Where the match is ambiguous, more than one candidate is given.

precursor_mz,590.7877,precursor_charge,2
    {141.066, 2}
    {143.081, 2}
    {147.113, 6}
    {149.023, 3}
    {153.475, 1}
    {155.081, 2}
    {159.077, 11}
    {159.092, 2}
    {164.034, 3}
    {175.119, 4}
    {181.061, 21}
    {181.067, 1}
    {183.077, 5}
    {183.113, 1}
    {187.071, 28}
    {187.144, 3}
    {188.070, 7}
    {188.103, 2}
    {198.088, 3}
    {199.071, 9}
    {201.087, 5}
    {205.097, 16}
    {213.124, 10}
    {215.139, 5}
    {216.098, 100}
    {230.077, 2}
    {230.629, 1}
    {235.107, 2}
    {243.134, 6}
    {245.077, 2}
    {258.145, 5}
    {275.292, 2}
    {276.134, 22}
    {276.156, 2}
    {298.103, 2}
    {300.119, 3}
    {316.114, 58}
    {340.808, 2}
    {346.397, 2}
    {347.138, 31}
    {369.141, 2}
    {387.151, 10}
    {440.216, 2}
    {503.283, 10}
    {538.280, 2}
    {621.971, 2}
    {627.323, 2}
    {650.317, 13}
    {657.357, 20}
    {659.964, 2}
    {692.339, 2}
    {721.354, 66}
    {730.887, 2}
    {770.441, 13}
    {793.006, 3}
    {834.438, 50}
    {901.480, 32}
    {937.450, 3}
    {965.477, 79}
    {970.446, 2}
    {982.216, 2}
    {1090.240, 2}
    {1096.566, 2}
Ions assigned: 147.11 [y_1]; 276.16 [y_2]; 503.28 [y_4]; 650.32 [y_5]; 721.35 [y_6]; 834.44 [y_7]; 965.48 [y_8]; 216.10 [b_2]; 347.14 [b_3]; 258.15 [y_2-H2O]; 657.36 [y_6-CH4SO]; 770.44 [y_7-CH4SO]; 901.48 [y_8-CH4SO]; 198.09 [b_2-H2O]; 199.07 [b_2-NH3]; 188.10 [a_2]; 215.14 [int IE-CO]; 243.13 [int IE]
Peptide: SQMLAM(ox)NIEK
Confidence: high, 99%
PTMs: oxidation on M6
Formula: C48H85N13O17S2
Precursor mass error: -1.6 ppm
Matched intensity: 63%
Protein match: Eukaryotic translation initiation factor 3 subunit E (Eif3e, P60229)
Observed mass: 1179.561 Da
Order not shown by the fragments: S1-Q2, N7-I8

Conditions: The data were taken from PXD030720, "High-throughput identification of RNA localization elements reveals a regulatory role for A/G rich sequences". This one is from Mus musculus. Sample details: material: RNA pull-down eluate from differentiated neuronal cell lysate; extract: desthiobiotinylated RNA affinity purification. Digestion of the proteins employed trypsin. Data acquired on Q Exactive HF. Charge deconvolution was applied to those fragments whose charge was readable.